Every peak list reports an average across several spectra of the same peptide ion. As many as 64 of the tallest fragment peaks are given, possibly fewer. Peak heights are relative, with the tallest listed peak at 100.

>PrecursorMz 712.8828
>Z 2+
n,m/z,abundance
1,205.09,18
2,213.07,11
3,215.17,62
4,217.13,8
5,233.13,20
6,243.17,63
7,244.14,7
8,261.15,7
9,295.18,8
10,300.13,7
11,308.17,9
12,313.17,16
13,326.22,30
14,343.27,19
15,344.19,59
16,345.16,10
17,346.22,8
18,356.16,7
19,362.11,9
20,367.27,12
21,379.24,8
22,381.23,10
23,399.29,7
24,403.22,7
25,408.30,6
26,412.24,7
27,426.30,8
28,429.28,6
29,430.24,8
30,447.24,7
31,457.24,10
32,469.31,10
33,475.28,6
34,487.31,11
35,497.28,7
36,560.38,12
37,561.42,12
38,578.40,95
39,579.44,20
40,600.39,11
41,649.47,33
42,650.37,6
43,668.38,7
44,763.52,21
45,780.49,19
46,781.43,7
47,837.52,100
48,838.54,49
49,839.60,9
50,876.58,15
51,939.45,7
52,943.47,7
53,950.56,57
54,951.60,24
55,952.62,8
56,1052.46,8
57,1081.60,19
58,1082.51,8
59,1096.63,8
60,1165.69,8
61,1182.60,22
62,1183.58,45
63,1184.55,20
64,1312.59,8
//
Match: IETMLGMAPNTL(+6)K (99%)
PTMs: a heavy SILAC label on L12 | Molecular formula: C55[13C]6H107N15O19S2 | Theoretical neutral mass: 1423.7510 Da | Bonds covered: 8 of 12 | Protein: Malate synthase G (glcB, P37330) | Organism: Escherichia coli
Fragment assignments: 215.17 a2; 243.17 b2; 326.22 b3-H2O; 344.19 b3; 367.27 y3; 447.24 a4; 457.24 b4-H2O; 475.28 b4; 560.38 a5 or y5-H2O; 578.40 y5; 579.44 y5+i; 649.47 y6; 650.37 y6+i; 763.52 y7-NH3; 780.49 y7; 781.43 y7+i; 837.52 y8; 838.54 y8+i; 950.56 y9; 951.60 y9+i; 1081.60 y10; 1082.51 y10+i; 1165.69 y11-NH3; 1182.60 y11

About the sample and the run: Source organism: Escherichia coli. Fragmentation method: HCD. Fragment masses are of low resolution, good to about 0.5 m/z.